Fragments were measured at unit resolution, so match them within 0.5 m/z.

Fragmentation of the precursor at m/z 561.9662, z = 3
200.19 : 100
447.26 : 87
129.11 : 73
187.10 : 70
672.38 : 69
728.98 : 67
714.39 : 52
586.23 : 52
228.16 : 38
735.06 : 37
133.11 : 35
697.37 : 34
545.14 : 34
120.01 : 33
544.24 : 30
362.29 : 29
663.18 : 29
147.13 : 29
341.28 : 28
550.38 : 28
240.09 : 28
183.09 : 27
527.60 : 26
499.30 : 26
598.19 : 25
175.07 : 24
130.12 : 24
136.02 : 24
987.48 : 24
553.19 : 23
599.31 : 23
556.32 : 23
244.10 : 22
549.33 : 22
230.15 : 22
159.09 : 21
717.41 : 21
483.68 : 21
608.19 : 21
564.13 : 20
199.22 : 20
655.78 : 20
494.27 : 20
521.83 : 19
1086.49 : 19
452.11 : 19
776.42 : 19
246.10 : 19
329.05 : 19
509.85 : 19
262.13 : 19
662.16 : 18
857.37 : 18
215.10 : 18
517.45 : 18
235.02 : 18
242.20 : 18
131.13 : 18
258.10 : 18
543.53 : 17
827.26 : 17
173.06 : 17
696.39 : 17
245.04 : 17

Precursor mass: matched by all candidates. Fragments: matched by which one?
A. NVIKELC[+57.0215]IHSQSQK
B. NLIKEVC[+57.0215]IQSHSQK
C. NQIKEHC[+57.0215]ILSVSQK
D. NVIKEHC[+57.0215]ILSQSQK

NLIKEVC[+57.0215]IQSHSQK, labeled B. Number of matched b and y ions: 13 for A, 21 for B, 4 for C and 7 for D.

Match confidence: 0.99
Peaks accounted for:
m/z 129.11: y1-H2O
m/z 147.13: y1
m/z 200.19: a2
m/z 228.16: b2
m/z 341.28: b3
m/z 362.29: y3
m/z 494.27: y8^2
m/z 499.30: y4
m/z 544.24: y9^2
m/z 556.32: precursor-H2O^3
m/z 586.23: y5
m/z 608.19: y10^2
m/z 662.16: b11^2
m/z 672.38: y11^2
m/z 696.39: y6-H2O or b12-H2O^2
m/z 697.37: b6
m/z 714.39: y6
m/z 728.98: y12^2
m/z 987.48: y8
m/z 1086.49: y9